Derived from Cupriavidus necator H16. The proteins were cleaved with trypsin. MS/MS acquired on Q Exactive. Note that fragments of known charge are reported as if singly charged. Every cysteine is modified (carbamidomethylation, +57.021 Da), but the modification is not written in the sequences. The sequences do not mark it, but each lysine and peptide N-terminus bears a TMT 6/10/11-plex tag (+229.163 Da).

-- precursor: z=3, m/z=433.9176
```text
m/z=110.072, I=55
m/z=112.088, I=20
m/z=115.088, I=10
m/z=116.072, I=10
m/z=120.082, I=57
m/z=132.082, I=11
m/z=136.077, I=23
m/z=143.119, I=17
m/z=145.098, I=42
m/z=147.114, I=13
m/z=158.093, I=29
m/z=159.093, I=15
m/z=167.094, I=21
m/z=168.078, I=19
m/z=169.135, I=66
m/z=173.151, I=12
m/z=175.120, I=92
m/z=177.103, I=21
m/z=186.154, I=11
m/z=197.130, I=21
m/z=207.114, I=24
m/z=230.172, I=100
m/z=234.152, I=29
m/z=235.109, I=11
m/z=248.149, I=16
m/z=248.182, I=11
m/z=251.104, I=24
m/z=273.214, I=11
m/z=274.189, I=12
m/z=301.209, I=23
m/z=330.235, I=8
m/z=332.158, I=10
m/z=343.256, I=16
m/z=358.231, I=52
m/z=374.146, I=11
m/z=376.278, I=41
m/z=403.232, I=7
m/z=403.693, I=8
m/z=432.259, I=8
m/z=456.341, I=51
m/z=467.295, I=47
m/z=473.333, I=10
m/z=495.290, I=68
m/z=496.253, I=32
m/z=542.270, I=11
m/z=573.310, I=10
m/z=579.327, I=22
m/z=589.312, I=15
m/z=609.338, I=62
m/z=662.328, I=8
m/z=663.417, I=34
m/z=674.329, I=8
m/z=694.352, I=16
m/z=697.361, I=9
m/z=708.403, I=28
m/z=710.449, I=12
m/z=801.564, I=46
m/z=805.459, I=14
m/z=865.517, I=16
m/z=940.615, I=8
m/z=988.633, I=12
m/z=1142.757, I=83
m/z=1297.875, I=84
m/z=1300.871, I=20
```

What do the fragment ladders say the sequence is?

Precursor (3+) at m/z 433.9176: neutral mass 1298.731 Da.

The y series is read from the C-terminus and starts from water plus a proton (19.018):
y1 175.120: +156.102 = R
y? 496.253: +321.133 = an open gap
y? 609.338: +113.085 = L/I
y? 708.403: +99.065 = V
y? 805.459: +97.056 = P
What remains between the final y ion and the whole peptide (MH+)? 494.28 = maybe H + Q, after taking off the terminal +229.16; order not shown

The b series goes from the N-terminus, and its starting value is a proton (1.007):
b1 301.209: +300.202 = A with the terminal +229.16
b2 358.231: +57.022 = G
b3 495.290: +137.059 = H

Combined: AGHPVL<321.133>R. These steps give only the mass of each gap. Each L may be isoleucine.

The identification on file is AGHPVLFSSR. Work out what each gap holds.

The gap of 321.133 is FSS, calculated 321.132.
Peptide mass: 1298.730 Da (calculated).

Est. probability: 99%
Annotated peaks:
- 175.120: y1+
- 496.253: y4+
- 609.338: y5+
- 708.403: y6+
- 805.459: y7+
- 403.232: y7++
- 301.209: b1+
- 358.231: b2+
- 495.290: b3+
- 248.149: b3++
- 158.093: y1-NH3+
- 332.158: y3-NH3+
- 273.214: a1+
- 330.235: a2+
- 467.295: a3+
- 110.072: imm H
- 112.088: imm R-NH3
- 120.082: imm F
- 230.172: tag ion